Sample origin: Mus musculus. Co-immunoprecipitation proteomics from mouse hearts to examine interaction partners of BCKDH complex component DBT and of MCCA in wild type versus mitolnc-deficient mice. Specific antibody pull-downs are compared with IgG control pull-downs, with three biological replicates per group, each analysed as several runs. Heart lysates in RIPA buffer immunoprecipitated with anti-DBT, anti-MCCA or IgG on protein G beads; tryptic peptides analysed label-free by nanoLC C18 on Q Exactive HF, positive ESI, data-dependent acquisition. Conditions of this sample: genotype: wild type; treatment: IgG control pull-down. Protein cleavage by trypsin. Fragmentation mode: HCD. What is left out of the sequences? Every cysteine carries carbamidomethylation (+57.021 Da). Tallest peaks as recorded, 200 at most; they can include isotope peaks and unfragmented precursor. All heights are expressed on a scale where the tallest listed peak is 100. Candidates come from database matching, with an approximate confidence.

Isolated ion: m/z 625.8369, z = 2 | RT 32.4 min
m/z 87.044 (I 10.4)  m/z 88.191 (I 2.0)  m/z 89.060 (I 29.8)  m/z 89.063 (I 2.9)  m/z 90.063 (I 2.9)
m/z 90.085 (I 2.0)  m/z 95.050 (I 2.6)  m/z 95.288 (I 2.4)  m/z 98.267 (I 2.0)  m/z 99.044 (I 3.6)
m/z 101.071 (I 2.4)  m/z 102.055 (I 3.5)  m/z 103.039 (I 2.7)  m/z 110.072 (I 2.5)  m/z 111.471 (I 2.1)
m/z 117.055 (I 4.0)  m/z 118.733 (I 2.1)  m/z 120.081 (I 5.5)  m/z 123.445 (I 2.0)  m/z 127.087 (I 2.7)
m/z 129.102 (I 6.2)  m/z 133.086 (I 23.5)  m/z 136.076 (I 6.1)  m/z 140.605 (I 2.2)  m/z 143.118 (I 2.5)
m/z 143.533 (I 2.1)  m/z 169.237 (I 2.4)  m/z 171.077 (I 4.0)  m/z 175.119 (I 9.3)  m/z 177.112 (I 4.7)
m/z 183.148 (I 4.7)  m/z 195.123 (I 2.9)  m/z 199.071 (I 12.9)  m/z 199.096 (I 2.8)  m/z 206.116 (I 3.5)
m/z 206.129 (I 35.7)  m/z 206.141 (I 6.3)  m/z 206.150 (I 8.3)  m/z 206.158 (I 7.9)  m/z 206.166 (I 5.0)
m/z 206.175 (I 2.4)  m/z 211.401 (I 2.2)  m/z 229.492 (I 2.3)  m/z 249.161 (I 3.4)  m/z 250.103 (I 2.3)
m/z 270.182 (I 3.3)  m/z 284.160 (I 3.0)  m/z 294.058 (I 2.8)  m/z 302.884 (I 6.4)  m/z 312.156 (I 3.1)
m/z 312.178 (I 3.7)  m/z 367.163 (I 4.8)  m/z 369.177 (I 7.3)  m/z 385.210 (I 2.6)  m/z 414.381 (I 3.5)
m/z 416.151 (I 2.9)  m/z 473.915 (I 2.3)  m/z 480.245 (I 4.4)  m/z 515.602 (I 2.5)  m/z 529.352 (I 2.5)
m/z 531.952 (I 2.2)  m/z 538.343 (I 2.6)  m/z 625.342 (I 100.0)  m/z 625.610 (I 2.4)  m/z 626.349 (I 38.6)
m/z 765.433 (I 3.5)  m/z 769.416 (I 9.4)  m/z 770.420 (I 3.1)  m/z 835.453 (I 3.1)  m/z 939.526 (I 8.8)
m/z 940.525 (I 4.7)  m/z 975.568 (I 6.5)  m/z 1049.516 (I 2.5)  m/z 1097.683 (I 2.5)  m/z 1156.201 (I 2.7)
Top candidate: [+26.0157]-DGLGLCALIHR
Certainty: 0.80
Matched peaks: 110.072 [immonium H], 171.077 [a2], 175.119 [y1], 199.071 [b2], 284.160 [a3], 312.156 [b3], 312.178 [y2], 369.177 [b4], 385.210 [y6++], 538.343 [y4], 769.416 [y6], 770.420 [y6 isotope], 939.526 [y8], 940.525 [y8 isotope]